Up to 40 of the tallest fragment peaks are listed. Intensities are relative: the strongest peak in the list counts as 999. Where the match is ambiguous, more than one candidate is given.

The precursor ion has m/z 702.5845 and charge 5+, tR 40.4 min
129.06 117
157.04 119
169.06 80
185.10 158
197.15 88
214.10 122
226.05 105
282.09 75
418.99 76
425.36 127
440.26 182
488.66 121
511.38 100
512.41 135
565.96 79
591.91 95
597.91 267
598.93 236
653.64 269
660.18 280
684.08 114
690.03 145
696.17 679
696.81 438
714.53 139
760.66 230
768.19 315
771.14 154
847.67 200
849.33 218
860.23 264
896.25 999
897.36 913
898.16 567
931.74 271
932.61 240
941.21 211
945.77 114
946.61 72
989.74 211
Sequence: LPHSAHASTKPPAAPALAPPSVLSTNVGSVYNTKK
Posterior probability: 90%
Lower-ranked matches: none close
PTMs: none | Formula: C157H254N44O47 | Theoretical neutral mass: 3507.8838 Da | Precursor error: +0.7 ppm | Matched intensity: 30% | Backbone bonds with an ion: 7 of 34 | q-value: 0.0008 | Precursor neutral mass: 3507.886 Da
Fragment annotation:
y17+++	597.91
y5	653.64
b14++	684.08
b7	714.53
b16++	768.19
y16++	847.67
b18++	860.23
y17++	896.25
y18++	931.74

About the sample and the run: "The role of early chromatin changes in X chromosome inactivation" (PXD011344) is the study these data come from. The sample comes from Mus musculus. The sample: strain: TX1072 female embryonic stem cell line or derived clone; material: embryonic stem cell nuclear extract; extract: anti-FLAG immunoprecipitation, on-bead digest. The digestion used trypsin. Acquisition details: instrument Orbitrap Fusion, fragmentation HCD. Fragment masses are of low resolution, good to about 0.5 m/z.